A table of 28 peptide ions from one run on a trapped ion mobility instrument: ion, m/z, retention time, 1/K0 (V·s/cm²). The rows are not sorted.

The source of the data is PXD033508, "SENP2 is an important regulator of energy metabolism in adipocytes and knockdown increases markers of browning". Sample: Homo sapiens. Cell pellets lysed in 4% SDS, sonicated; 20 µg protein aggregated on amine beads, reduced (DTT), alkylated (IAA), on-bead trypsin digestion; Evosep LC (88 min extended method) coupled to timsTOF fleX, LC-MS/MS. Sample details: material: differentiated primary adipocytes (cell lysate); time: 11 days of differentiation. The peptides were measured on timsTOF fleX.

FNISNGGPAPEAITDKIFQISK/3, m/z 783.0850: 59.6 min, 1/K0 0.900
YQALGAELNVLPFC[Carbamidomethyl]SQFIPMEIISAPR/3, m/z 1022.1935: 80.0 min, 1/K0 1.035
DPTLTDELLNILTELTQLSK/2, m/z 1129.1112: 82.3 min, 1/K0 1.299
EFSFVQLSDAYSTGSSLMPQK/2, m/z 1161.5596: 67.1 min, 1/K0 1.226
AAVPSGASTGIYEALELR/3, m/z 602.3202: 54.2 min, 1/K0 0.852
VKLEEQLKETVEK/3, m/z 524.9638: 19.2 min, 1/K0 0.766
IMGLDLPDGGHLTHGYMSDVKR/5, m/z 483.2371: 39.2 min, 1/K0 0.799
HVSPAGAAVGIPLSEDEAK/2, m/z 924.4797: 25.0 min, 1/K0 1.111
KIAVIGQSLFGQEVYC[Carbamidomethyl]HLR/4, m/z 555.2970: 49.9 min, 1/K0 0.804
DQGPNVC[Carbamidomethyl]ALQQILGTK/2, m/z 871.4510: 58.1 min, 1/K0 1.071
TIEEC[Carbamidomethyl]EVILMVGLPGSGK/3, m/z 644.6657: 65.3 min, 1/K0 0.883
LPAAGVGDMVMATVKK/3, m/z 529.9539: 40.4 min, 1/K0 0.787
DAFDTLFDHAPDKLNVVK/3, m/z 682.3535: 52.5 min, 1/K0 0.910
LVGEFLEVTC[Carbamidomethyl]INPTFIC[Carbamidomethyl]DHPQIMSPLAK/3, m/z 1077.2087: 76.9 min, 1/K0 1.087
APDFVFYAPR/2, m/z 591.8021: 45.9 min, 1/K0 0.892
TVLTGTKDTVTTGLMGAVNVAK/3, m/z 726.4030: 42.1 min, 1/K0 1.017
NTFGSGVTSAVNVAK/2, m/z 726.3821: 25.7 min, 1/K0 0.985
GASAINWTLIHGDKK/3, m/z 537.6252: 26.5 min, 1/K0 0.776
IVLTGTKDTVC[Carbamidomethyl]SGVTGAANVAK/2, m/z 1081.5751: 24.3 min, 1/K0 1.250
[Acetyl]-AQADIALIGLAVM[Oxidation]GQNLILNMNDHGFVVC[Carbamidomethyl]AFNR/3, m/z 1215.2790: 81.2 min, 1/K0 1.271
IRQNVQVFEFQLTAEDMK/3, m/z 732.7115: 50.0 min, 1/K0 0.881
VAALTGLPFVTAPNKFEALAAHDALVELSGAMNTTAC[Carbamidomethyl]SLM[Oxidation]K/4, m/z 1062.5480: 79.7 min, 1/K0 1.054
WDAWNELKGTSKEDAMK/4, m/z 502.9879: 33.2 min, 1/K0 0.816
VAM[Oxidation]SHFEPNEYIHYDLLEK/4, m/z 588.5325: 42.1 min, 1/K0 0.870
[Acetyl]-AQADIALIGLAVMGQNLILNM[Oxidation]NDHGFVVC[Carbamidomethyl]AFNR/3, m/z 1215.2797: 81.5 min, 1/K0 1.223
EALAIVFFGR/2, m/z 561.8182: 64.9 min, 1/K0 0.860
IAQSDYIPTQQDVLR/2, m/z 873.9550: 33.5 min, 1/K0 1.061
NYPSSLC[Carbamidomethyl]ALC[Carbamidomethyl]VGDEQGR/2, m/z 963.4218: 35.7 min, 1/K0 1.101